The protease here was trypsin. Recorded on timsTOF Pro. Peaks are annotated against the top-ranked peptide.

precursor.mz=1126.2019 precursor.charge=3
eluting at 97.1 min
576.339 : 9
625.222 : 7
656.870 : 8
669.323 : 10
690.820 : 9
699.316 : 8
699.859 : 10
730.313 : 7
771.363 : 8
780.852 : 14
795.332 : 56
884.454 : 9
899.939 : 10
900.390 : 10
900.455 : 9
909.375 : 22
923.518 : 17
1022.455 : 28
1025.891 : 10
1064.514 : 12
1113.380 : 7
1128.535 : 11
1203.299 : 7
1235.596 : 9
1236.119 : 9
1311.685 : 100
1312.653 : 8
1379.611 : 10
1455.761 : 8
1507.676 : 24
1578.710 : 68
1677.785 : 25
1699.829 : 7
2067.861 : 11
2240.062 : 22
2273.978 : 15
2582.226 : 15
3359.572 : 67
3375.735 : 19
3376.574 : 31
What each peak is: y(11) = 1311.685, b(14) = 1578.710, b(7) = 795.332, prec = 3376.574, b(9) = 1022.455, b(15) = 1677.785, b(13) = 1507.676, b(8) = 909.375, y(20) = 2240.062, y(23) = 2582.226, b(21)-H2O = 2273.978, b(12) = 1379.611, y(16)++ = 899.939, y(12)++ = 699.859, y(13) = 1455.761, b(5) = 625.222, y(15) = 1699.829
Interpretation: SQFM[Oxidation]DGINIDIEQAVDEGSPEYYALTDLVK (prob. 0.90)
Mods: oxidation on M4
Formula: C148H226N34O54S
Intensity explained: 61%
Cleavages seen: 12 of 29
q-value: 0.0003
Order not shown by the fragments: S1-D5, G6-I7, I11-E12, D16-E17, P20-K30